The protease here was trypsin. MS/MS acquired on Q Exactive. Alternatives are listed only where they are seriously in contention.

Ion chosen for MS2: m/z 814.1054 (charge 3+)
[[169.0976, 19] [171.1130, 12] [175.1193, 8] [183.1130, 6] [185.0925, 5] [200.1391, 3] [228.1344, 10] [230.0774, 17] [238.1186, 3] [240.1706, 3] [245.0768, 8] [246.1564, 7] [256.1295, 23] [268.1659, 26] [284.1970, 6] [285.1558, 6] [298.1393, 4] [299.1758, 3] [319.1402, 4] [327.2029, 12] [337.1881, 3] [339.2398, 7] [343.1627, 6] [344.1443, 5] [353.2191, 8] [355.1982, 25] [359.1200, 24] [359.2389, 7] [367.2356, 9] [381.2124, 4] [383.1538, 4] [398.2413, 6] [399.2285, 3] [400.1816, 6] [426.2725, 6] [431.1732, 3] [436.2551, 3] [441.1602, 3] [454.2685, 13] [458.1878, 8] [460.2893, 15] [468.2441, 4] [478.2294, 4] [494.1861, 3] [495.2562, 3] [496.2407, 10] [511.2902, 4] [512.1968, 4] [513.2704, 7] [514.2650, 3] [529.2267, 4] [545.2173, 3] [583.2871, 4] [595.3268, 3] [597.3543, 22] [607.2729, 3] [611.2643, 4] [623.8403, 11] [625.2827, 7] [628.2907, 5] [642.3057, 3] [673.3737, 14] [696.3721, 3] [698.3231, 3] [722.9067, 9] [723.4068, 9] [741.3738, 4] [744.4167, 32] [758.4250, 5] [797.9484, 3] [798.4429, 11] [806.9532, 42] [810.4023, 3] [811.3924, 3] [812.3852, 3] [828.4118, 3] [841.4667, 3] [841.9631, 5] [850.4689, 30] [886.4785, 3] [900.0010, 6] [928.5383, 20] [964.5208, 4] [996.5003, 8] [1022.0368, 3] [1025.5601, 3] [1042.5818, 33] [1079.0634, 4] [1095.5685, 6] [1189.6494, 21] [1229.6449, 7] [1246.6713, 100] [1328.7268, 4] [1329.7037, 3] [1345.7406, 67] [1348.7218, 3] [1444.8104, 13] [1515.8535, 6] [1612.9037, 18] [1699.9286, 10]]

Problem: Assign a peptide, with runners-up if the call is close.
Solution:
  LGINDEVSPAVVGFNLAFHTLAR	0.99

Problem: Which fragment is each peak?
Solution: 169.0976 [internal PA]; 171.1130 [b2]; 175.1193 [y1]; 185.0925 [internal SP]; 200.1391 [internal IN-CO]; 228.1344 [internal IN]; 230.0774 [internal ND]; 238.1186 [internal SPA-H2O]; 245.0768 [internal DE]; 246.1564 [y2]; 256.1295 [internal SPA]; 268.1659 [internal PAV]; 284.1970 [b3]; 285.1558 [internal GIN]; 299.1758 [y5^2]; 319.1402 [internal GFN]; 327.2029 [internal AVVG]; 343.1627 [internal IND]; 344.1443 [internal DEV]; 355.1982 [internal VSPA]; 359.1200 [internal NDE]; 359.2389 [y3]; 367.2356 [internal PAVV]; 381.2124 [b4-NH3]; 398.2413 [b4]; 399.2285 [y7-H2O^2]; 400.1816 [internal GIND]; 458.1878 [internal NDEV]; 460.2893 [y4]; 495.2562 [b5-H2O]; 496.2407 [b5-NH3]; 513.2704 [b5]; 595.3268 [y10^2]; 623.8403 [y11^2]; 625.2827 [b6-NH3]; 642.3057 [b6]; 673.3737 [y12^2]; 722.9067 [y13^2]; 723.4068 [y13^2 isotope]; 741.3738 [b7]; 744.4167 [y6]; 758.4250 [y14^2]; 797.9484 [y15-H2O^2]; 798.4429 [y15-NH3^2]; 806.9532 [y15^2]; 810.4023 [b8-H2O]; 811.3924 [b8-NH3]; 828.4118 [b8]; 841.4667 [y16-H2O^2]; 841.9631 [y16-NH3^2]; 850.4689 [y16^2]; 900.0010 [y17^2]; 928.5383 [y8]; 964.5208 [y18^2]; 996.5003 [b10]; 1022.0368 [y19^2]; 1025.5601 [y9-NH3]; 1042.5818 [y9]; 1079.0634 [y20^2]; 1095.5685 [b11]; 1189.6494 [y10]; 1229.6449 [y11-NH3]; 1246.6713 [y11]; 1345.7406 [y12]; 1444.8104 [y13]; 1515.8535 [y14]; 1612.9037 [y15]; 1699.9286 [y16]

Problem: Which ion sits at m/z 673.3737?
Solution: mz=673.3737; ion=y12^2; description=the last 12 residues (VGFNLAFHTLAR), charge 2+